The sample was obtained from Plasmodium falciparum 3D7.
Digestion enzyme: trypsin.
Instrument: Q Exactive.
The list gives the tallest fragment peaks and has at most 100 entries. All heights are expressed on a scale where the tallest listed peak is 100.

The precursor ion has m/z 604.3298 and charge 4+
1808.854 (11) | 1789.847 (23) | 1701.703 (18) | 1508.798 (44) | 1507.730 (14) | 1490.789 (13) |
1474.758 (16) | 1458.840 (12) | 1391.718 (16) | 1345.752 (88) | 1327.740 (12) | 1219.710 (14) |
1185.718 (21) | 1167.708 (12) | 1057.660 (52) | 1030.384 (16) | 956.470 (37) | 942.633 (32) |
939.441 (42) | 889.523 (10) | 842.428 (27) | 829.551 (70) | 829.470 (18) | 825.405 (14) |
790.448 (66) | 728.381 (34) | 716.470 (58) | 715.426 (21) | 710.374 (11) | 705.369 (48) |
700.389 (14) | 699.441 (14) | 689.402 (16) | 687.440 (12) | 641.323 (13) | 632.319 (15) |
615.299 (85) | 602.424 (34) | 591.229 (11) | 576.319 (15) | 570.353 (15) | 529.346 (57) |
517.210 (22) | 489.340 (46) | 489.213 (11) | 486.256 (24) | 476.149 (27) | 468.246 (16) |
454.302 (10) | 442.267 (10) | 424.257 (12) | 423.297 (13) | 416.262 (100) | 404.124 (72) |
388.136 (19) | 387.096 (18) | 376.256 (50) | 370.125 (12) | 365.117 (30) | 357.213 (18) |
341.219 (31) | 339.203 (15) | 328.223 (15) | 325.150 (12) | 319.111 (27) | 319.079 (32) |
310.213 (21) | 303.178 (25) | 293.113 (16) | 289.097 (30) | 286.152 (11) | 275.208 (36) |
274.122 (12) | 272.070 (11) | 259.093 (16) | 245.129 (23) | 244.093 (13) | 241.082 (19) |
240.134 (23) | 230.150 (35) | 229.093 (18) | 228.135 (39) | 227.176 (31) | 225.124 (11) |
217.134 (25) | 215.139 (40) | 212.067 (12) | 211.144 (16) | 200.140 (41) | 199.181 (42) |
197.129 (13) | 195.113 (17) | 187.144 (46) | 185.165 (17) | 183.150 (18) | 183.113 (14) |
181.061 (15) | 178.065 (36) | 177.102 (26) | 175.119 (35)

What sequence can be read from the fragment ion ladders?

Precursor record: m/z 604.3298 | charge 4+ | neutral mass 2413.290 Da.

y series read C-terminus first; origin at water plus a proton (19.018):
y2 275.208: +256.190 = perhaps K + K
y3 376.256: +101.048 = T
y4 489.340: +113.084 = L/I
y5 602.424: +113.084 = L/I
y6 716.470: +114.046 = N
y7 829.551: +113.081 = L/I
y8 942.633: +113.082 = L/I
y9 1057.660: +115.027 = D
y10 1185.718: +128.058 = Q
y11 1345.752: +160.034 = C(+57.02)
y12 1458.840: +113.088 = L/I
Gap between the last y ion and the whole peptide (MH+): 955.46 = a stretch that the mass alone does not identify

b series, read from the N-terminus, starting from a proton (1.007):
b ion 357.213: +356.206 = a stretch that the mass alone does not identify
b ion 486.256: +129.043 = E
b ion 615.299: +129.043 = E
b ion 728.381: +113.082 = L/I
b ion 842.428: +114.047 = N
b ion 956.470: +114.042 = N

So far the sequence reads <gap 356.206>EELNNLC[+57.0215]QDLLNLLT<gap 256.190>, with masses in place of the unread parts. Leu and Ile weigh the same, so both are written L.

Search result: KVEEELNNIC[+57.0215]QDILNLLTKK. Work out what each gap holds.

356.206 Da is KVE, whose residues add up to 356.206.
256.190 Da is KK, whose residues add up to 256.190.
Its calculated mass is 2413.289 Da, and the precursor gives 2413.290.

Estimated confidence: 0.99
Ion assignments: 211.14 b2-17; 275.21 y2; 310.21 int. LLT-18; 328.22 int. LLT; 339.20 b3-18; 341.22 int. ILN; 357.21 b3; 370.13 int. EEE-18; 376.26 y3; 388.14 int. EEE; 404.12 int. C[+57.0215]QD; 442.27 int. NLLT; 454.30 int. ILNL; 468.25 b4-18; 486.26 b4; 489.34 y4; 517.21 int. IC[+57.0215]QD; 602.42 y5; 615.30 b5; 699.44 y6-17; 700.39 a6; 710.37 b6-18; 716.47 y6; 728.38 b6; 825.41 b7-17; 829.55 y7; 842.43 b7; 939.44 b8-17; 942.63 y8; 956.47 b8; 1057.66 y9; 1167.71 y10-18; 1185.72 y10; 1327.74 y11-18; 1345.75 y11; 1458.84 y12